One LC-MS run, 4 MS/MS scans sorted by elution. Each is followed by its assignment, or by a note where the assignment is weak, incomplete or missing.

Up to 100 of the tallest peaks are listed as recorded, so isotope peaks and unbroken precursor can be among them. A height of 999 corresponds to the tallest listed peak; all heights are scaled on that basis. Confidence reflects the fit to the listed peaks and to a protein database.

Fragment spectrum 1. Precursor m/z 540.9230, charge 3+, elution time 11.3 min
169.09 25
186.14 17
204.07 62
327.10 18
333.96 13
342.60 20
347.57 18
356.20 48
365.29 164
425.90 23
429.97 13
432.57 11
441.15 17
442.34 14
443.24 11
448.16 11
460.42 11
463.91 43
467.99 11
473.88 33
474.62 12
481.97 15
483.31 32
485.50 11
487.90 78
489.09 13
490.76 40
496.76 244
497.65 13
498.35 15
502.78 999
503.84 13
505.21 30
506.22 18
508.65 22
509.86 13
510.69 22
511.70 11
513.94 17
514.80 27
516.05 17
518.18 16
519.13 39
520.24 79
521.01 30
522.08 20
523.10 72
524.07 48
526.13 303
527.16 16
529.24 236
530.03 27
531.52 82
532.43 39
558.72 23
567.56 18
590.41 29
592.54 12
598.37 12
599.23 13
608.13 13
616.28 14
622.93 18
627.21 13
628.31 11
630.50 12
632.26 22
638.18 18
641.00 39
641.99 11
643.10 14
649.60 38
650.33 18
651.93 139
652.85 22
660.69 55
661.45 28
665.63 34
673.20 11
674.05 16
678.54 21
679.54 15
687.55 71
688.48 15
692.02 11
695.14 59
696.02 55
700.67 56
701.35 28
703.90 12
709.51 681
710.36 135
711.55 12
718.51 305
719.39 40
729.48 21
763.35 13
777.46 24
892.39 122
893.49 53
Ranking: {"DSREQFEMRTH[+57.0215]K": "70%"}
Observed mass: 1619.747 Da
Identified fragments: 729.48 [y5] | 365.29 [y5++] | 709.51 [y10++] | 502.78 [y11+++] | 892.39 [b7] | 590.41 [b9++] | 641.00 [b10++] | 496.76 [y11-H2O+++] | 893.49 [b7 iso1]

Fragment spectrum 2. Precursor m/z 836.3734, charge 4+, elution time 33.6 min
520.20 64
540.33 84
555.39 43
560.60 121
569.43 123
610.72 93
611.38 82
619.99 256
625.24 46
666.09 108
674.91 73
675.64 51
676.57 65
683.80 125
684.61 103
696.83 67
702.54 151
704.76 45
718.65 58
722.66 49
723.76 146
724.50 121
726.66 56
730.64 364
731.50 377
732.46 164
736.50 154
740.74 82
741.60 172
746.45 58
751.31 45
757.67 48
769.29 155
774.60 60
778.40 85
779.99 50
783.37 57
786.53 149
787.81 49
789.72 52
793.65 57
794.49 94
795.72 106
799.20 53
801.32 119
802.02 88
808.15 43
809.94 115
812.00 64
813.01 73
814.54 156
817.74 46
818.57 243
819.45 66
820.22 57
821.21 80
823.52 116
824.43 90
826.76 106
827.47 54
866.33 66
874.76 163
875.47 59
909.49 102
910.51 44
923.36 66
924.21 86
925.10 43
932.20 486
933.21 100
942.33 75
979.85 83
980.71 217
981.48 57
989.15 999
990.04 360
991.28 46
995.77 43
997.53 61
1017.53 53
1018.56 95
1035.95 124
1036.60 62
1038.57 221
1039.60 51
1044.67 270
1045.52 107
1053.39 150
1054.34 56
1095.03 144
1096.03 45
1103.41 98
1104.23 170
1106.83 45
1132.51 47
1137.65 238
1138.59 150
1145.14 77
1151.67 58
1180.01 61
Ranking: {"SLNRM[+15.9949]QYEVTQNN[+0.9840]GTEPPFQNEYWDHK": "35%", "SLNRM[+15.9949]QYEVTQNNGTEPPFQ[+0.9840]NEYWDHK": "35%", "SLNRM[+15.9949]QYEVTQNNGTEPPFQN[+0.9840]EYWDHK": "15%"}
Localization is not certain.
Observed mass: 3341.464 Da
Identified fragments under the best match: 874.76 [y14++] | 932.20 [y15++] | 989.15 [y16++] | 746.45 [b6] | 909.49 [b7] | 1038.57 [b8] | 1137.65 [b9] | 569.43 [b9++] | 619.99 [b10++] | 683.80 [b11++] | 1103.41 [y18++ or b19-H2O++] | 910.51 [b7 iso1] | 1039.60 [b8 iso1] | 1138.59 [b9 iso1]

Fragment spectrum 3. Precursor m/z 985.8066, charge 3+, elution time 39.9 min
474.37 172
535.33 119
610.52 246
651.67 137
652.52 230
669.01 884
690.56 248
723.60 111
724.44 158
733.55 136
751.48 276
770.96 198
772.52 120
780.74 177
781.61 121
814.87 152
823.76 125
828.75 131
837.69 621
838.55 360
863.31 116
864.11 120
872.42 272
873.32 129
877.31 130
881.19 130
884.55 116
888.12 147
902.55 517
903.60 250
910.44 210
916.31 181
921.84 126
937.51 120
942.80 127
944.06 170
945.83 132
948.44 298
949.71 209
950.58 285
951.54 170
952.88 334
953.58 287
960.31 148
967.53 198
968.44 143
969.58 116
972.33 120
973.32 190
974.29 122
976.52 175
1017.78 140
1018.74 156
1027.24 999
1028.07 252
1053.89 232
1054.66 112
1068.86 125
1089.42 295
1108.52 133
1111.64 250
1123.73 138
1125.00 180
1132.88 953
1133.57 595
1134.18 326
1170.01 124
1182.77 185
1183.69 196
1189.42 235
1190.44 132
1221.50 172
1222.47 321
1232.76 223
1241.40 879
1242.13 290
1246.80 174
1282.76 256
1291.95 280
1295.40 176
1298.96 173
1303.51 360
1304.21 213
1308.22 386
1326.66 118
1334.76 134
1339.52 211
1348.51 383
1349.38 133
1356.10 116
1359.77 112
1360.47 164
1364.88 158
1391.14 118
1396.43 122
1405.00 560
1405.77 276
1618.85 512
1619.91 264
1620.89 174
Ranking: {"LNIGNNN[+0.9840]LSN[+0.9840]YERDYRDPDTDTLLK": "30%", "LNIGNN[+0.9840]NLSN[+0.9840]YERDYRDPDTDTLLK": "20%", "LNIGN[+0.9840]NNLSN[+0.9840]YERDYRDPDTDTLLK": "10%", "LNIGNN[+0.9840]N[+0.9840]LSNYERDYRDPDTDTLLK": "10%"}
Localization is not certain.
Observed mass: 2954.398 Da
Identified fragments under the best match: 474.37 [y4] | 690.56 [y6] | 902.55 [y8] | 669.01 [y11++] | 950.58 [y15++] | 1222.47 [y20++] | 1308.22 [y22++] | 1364.88 [y23++] | 1027.24 [b17++] | 1133.57 [b19++] | 1241.40 [b21++] | 1405.00 [b24++] | 1348.51 [b12 or b23++] | 903.60 [y8 iso1]

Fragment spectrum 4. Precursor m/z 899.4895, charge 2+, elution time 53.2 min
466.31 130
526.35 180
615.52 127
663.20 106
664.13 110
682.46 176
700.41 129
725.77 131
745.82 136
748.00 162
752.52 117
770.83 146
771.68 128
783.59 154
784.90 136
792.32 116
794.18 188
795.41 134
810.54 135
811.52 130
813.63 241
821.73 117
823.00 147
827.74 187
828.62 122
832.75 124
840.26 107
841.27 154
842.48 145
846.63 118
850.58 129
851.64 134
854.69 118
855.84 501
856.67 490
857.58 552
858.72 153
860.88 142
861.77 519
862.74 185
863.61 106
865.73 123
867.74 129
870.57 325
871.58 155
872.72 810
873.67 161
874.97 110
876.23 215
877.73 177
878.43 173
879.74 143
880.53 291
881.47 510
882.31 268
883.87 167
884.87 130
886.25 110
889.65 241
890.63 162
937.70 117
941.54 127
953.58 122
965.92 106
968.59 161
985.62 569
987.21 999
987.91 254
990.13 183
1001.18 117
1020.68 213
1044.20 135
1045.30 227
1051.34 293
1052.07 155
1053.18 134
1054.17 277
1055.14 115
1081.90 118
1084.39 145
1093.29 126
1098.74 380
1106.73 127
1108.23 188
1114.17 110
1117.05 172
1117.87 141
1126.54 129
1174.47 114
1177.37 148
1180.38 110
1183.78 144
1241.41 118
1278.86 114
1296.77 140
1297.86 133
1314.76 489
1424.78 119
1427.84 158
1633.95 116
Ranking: {"EQIISEIQNQLQNLK": "99%"}
Formula: C77H132N22O27; Calculated mass: 1796.9632 Da; Bond coverage: 8 of 14; Observed mass: 1796.964 Da
Identified fragments: 615.52 [y5] | 857.58 [y7] | 985.62 [y8] | 1098.74 [y9] | 1314.76 [y11] | 1427.84 [y12] | 700.41 [b6] | 941.54 [b8] | 1296.77 [b11] | 1424.78 [b12] | 968.59 [y8-NH3] | 466.31 [b4-H2O] | 682.46 [b6-H2O] | 1633.95 [b14-H2O] | 858.72 [y7 iso1] | 1297.86 [b11 iso1]

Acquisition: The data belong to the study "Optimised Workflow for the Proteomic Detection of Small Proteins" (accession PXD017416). In terms of species, the sample is from Bacillus subtilis subsp. subtilis str. 168. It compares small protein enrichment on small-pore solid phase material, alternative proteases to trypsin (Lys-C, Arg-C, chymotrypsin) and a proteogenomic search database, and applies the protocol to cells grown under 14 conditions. Conditions of this sample: strain: 168 trp+; material: cells (intracellular proteins); extract: Lys-C digest; method: LTQ Orbitrap Elite, CID. Enzyme: trypsin. Fragmentation: CID. The fragment scans are low resolution (about ±0.5 m/z).